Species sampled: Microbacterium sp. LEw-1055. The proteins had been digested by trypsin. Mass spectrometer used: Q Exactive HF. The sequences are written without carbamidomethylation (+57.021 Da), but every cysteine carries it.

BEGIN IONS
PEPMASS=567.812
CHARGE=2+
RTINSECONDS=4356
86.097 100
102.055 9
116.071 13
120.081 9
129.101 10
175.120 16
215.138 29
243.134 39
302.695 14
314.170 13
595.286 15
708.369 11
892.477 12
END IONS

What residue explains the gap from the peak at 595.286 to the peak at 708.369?
The interval measures 113.083 and matches leucine or isoleucine (L/I), residue mass 113.084.

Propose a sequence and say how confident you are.
IEALIADYAR, probability 99%

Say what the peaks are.
86.10  immonium L/I
102.06  immonium E
175.12  y1
215.14  a2
243.13  b2
314.17  b3
595.29  y5
708.37  y6

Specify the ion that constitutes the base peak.
m/z 86.097 is assigned as immonium L/I, that is, the immonium ion of leucine or isoleucine.

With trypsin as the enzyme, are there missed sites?
No site was missed.

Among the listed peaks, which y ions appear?
y1, y5 and y6.

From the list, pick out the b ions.
b2 and b3.